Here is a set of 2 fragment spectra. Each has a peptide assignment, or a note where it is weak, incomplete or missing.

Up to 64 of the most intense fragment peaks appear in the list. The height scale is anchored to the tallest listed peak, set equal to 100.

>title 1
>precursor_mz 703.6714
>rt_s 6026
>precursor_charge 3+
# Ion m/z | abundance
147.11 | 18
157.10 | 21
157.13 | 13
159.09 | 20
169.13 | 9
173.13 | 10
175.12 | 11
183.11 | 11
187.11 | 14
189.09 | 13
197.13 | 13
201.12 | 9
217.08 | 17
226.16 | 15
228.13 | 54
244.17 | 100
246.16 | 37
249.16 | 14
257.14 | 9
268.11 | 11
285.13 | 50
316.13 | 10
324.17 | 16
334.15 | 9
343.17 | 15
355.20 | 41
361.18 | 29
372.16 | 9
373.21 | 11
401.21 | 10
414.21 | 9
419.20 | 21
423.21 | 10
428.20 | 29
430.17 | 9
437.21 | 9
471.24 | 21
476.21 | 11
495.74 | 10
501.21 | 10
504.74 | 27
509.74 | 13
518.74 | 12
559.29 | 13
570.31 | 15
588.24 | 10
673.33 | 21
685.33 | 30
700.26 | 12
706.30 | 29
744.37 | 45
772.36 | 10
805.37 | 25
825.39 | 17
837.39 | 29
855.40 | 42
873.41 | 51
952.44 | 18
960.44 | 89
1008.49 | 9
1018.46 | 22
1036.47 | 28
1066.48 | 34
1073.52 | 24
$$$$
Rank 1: FHK(+58.01)VDSTYLSEANWEPK (moderate)
Peak assignments:
| m/z | ion |
|---|---|
| 244.17 | y2 |
| 960.44 | y8 |
| 873.41 | b7 |
| 285.13 | b2 |
| 744.37 | y6 |
| 855.40 | b7-H2O |
| 355.20 | y3-H2O |
| 685.33 | b5 |
| 428.20 | b7-H2O²⁺ |
| 1036.47 | b8 |
| 1073.52 | y9 |
| 1018.46 | b8-H2O |
| 471.24 | b3 |
| 673.33 | y5 |
| 159.09 | immonium W |
| 147.11 | y1 |
| 217.08 | internal SE |
| 324.17 | internal HK(+58.01) |
| 226.16 | y2-H2O |
| 343.17 | b5²⁺ |
| 570.31 | b4 |
| 187.11 | y3²⁺ |
| 189.09 | internal ST |
| 509.74 | b8-H2O²⁺ |
| 559.29 | y4 |
| 518.74 | b8²⁺ |
| 373.21 | y3 |
| 183.11 | internal LS-H2O |
| 401.21 | internal K(+58.01)VD |
| 772.36 | b6 |
| 173.13 | internal LS-CO |
| 316.13 | internal WE |
| 501.21 | internal EANW |
| 372.16 | internal ANW |
| 430.17 | internal NWE |
| 257.14 | a2 |
| 437.21 | b7²⁺ |
| 201.12 | internal LS |
| 1008.49 | a8 |

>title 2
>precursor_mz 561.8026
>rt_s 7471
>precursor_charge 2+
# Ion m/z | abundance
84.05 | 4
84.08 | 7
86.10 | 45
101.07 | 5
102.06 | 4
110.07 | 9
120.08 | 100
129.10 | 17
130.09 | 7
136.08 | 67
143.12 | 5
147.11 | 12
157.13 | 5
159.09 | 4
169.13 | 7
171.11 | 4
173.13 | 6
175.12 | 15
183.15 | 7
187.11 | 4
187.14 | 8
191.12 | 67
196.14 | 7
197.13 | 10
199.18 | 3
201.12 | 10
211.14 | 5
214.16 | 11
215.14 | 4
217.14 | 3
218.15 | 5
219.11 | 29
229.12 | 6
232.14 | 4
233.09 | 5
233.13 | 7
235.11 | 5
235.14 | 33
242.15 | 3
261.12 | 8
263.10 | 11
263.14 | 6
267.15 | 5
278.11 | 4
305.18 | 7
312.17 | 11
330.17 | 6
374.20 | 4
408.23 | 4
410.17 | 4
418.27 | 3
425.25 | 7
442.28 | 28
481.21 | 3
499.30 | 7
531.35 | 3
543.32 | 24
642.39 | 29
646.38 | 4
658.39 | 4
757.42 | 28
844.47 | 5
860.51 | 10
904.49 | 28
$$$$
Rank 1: AFFDVTPLGR (weak); alternatively AFFDVTPIGR (weak)
Peak assignments under the best match:
| m/z | ion |
|---|---|
| 120.08 | immonium F |
| 191.12 | a2 |
| 86.10 | immonium L/I |
| 219.11 | b2 |
| 642.39 | y6 |
| 442.28 | y4 |
| 757.42 | y7 |
| 904.49 | y8 |
| 543.32 | y5 |
| 175.12 | y1 |
| 263.10 | internal FD |
| 201.12 | internal VT |
| 425.25 | y4-NH3 |
| 183.15 | internal PL-CO |
| 173.13 | internal VT-CO |
| 143.12 | internal LG-CO |
| 211.14 | internal PL |
| 235.11 | internal FD-CO |
| 410.17 | internal FFD |
| 171.11 | internal LG |
| 232.14 | y2 |
| 481.21 | b4 |

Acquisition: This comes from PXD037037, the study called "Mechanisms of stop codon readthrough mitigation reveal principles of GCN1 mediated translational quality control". Organisms in this study: Caenorhabditis elegans and Homo sapiens. Digestion: trypsin. Tandem mass spectra were obtained on Q Exactive HF by means of HCD fragmentation.